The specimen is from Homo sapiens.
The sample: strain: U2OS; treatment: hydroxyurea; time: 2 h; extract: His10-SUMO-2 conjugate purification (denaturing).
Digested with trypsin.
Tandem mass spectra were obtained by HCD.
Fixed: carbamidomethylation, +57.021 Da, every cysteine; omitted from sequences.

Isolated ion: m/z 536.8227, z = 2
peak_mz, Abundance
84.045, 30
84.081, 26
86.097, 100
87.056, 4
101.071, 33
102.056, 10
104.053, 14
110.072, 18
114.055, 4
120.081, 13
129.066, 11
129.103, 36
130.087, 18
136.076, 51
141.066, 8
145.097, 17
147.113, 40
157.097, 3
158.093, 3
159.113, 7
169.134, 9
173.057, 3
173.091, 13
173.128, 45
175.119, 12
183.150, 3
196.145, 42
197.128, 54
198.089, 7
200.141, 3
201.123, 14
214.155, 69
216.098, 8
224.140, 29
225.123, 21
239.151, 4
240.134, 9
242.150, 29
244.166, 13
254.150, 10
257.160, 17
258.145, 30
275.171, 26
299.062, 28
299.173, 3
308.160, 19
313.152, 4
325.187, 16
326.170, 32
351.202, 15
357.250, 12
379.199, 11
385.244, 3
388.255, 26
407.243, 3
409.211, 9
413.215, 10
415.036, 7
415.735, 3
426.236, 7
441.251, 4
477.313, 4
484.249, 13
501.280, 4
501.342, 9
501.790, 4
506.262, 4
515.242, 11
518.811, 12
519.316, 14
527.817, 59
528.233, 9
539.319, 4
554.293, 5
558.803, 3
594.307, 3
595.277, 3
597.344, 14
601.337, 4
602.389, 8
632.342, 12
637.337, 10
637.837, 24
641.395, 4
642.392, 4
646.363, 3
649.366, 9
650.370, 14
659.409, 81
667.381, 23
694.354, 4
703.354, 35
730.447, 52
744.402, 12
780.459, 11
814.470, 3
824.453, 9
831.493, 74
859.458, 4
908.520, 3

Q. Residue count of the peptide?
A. The peptide is 10 residues long.

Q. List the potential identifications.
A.
* QLTAGTLLQK, probability 99%

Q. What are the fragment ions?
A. 84.05 is Imm-Q-NH3 | 84.08 is Imm-K-NH3 | 86.10 is Imm-L/I | 101.07 is a1 | 129.07 is int AG | 129.10 is y1-H2O | 130.09 is y1-NH3 | 145.10 is int TA-CO | 147.11 is y1 | 173.09 is int TA | 214.16 is a2 | 224.14 is b2-H2O | 225.12 is b2-NH3 | 242.15 is b2 | 257.16 is y2-H2O | 258.15 is y2-NH3 | 275.17 is y2 | 325.19 is b3-H2O | 326.17 is b3-NH3 | 385.24 is int GTLL | 388.26 is y3 | 407.24 is y8-H2O 2+ | 501.34 is y4 | 527.82 is precursor-H2O 2+ | 554.29 is b6-H2O | 602.39 is y5 | 641.40 is y6-H2O | 659.41 is y6 | 667.38 is b7-H2O | 730.45 is y7 | 780.46 is b8-H2O | 814.47 is y8-NH3 | 831.49 is y8 | 908.52 is b9-H2O

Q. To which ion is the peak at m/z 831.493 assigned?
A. The peak at m/z 831.493 belongs to y8, i.e. the last 8 residues (TAGTLLQK), charge 1+.